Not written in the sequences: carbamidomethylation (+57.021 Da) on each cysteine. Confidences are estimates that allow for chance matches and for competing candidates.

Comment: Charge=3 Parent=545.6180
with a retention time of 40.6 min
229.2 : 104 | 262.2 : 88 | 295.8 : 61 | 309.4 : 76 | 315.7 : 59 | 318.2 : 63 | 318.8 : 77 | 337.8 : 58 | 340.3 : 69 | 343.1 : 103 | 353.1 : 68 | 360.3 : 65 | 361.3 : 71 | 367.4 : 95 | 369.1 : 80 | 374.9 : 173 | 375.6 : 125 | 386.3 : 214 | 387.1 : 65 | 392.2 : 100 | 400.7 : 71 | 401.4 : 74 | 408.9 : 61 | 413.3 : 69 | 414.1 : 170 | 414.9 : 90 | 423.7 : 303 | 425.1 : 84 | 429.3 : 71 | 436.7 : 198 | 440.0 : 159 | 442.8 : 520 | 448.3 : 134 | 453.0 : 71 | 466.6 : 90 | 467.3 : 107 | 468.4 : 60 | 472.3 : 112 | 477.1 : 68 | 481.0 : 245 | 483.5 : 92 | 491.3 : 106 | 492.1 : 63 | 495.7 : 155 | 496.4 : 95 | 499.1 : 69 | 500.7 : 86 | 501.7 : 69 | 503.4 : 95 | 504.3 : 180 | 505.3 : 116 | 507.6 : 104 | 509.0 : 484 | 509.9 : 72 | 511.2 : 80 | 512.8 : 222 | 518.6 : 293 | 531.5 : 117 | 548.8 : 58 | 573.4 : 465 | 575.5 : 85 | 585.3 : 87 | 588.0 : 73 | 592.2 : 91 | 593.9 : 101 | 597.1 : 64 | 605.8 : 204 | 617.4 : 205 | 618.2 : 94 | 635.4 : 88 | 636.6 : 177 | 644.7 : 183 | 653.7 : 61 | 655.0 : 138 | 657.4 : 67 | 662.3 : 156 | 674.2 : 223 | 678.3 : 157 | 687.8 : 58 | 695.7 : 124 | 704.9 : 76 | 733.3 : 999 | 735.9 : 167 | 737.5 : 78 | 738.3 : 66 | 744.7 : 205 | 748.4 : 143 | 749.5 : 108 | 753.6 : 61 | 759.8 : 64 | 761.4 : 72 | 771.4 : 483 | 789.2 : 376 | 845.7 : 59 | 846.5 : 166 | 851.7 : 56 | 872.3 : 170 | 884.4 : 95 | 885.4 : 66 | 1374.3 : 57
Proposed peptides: not identified
Measured neutral mass: 1633.832 Da

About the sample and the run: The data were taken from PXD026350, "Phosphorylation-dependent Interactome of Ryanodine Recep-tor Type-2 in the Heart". Sample: Mus musculus. Conditions of this sample: material: heart ventricle lysate. Proteins were subjected to digestion with trypsin. The instrument in this experiment was LTQ Orbitrap Discovery; ions were fragmented by CID. MS2 resolution: low (0.5 m/z tolerance).